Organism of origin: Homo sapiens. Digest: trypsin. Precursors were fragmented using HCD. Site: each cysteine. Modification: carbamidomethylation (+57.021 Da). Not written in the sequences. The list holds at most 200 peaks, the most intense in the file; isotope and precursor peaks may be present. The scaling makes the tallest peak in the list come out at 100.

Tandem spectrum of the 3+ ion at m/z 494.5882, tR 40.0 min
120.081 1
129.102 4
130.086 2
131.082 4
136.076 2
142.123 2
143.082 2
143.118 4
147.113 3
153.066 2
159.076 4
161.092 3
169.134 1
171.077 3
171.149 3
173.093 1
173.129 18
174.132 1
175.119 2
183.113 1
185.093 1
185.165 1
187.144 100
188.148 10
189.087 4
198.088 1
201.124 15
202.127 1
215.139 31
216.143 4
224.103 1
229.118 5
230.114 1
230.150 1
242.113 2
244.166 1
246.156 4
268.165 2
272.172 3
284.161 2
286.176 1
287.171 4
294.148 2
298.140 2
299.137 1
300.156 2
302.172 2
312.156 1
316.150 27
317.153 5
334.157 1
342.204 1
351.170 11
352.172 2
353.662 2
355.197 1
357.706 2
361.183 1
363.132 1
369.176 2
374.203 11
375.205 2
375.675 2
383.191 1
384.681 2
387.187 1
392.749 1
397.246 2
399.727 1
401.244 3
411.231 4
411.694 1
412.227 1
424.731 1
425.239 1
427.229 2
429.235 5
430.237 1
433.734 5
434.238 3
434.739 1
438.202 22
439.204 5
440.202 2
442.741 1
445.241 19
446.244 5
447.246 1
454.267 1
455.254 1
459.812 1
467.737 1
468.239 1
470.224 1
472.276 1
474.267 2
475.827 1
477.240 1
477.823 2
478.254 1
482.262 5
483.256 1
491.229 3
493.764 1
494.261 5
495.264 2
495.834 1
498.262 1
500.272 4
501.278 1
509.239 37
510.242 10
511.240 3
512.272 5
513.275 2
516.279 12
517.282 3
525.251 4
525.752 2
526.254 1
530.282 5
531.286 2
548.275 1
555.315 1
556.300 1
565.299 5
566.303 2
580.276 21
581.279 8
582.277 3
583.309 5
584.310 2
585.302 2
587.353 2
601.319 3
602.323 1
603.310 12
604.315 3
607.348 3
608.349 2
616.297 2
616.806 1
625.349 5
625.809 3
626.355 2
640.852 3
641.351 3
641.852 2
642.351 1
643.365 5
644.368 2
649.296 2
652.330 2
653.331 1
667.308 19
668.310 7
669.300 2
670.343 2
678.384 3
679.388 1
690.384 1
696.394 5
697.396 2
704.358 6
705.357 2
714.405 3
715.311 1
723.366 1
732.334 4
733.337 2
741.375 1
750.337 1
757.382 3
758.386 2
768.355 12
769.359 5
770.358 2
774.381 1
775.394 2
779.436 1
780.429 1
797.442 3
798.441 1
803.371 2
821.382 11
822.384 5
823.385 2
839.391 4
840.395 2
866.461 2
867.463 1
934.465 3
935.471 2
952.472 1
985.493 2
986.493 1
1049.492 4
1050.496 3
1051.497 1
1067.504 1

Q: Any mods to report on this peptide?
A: Yes, the peptide has oxidation on M14.

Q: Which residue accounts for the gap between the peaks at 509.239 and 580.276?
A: The residue mass of alanine (A) is 71.037, which matches the gap of 71.037.

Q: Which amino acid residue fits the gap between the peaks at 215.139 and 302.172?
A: The residue mass of serine (S) is 87.032, which matches the gap of 87.033.

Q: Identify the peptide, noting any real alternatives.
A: TLSLDLATSAASGM[Oxidation]K
ID confidence: 99%

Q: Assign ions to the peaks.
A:
129.102,y1-H2O
130.086,y1-NH3
131.082,int(SA-CO)
143.082,int(AA)
147.113,y1
159.076,int(SA)
161.092,int(TS-CO)
171.077,int(TS-H2O)
173.093,int(AT)
173.129,int(LS-CO)
174.132,int(LS-CO) 13C
183.113,int(LS-H2O)
187.144,a2
188.148,a2 13C
189.087,int(TS)
201.124,int(LS)
202.127,int(LS) 13C
215.139,b2
216.143,b2 13C
229.118,int(LD)
230.114,int(SAA)
230.150,y2-CH4SO
268.165,int(LAT-H2O)
284.161,b3-H2O
286.176,int(LAT)
287.171,y3-CH4SO
294.148,y2
298.140,int(SLD-H2O)
300.156,int(DLA)
302.172,b3
316.150,int(SLD)
317.153,int(SLD) 13C
334.157,y7^2+
342.204,int(LDL)
351.170,y3
352.172,y3 13C
363.132,int(ASGM[Oxidation])
374.203,y4-CH4SO
375.205,y4-CH4SO 13C
375.675,y8-H2O^2+
384.681,y8^2+
397.246,b4-H2O
429.235,int(LSLD)
430.237,int(LSLD) 13C
438.202,y4
439.204,y4 13C
445.241,y5-CH4SO
446.244,y5-CH4SO 13C
447.246,y5-CH4SO 13C2
467.737,y10-H2O^2+
468.239,y10-H2O^2+ 13C
491.229,y5-H2O
509.239,y5
510.242,y5 13C
511.240,y5 13C2
512.272,b5-H2O
513.275,b5-H2O 13C
516.279,y6-CH4SO
517.282,y6-CH4SO 13C
525.251,y11-H2O^2+
525.752,y11-H2O^2+ 13C
526.254,y11-H2O^2+ 13C2
530.282,b5
531.286,b5 13C
580.276,y6
581.279,y6 13C
582.277,y6 13C2
603.310,y7-CH4SO
604.315,y7-CH4SO 13C
643.365,b6
644.368,b6 13C
649.296,y7-H2O
667.308,y7
668.310,y7 13C
696.394,b7-H2O
697.396,b7-H2O 13C
704.358,y8-CH4SO
705.357,y8-CH4SO 13C
714.405,b7
741.375,p^2+
768.355,y8
769.359,y8 13C
770.358,y8 13C2
775.394,y9-CH4SO
797.442,b8-H2O
798.441,b8-H2O 13C
821.382,y9-H2O
822.384,y9-H2O 13C
823.385,y9-H2O 13C2
839.391,y9
840.395,y9 13C
934.465,y10-H2O
935.471,y10-H2O 13C
952.472,y10
1049.492,y11-H2O
1050.496,y11-H2O 13C
1051.497,y11-H2O 13C2
1067.504,y11

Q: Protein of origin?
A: Protocadherin-12 (PCDH12, Q9NPG4), residues 1145 to 1159.

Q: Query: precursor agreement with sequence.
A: The expected m/z is 494.5887, making the error -1.0 ppm.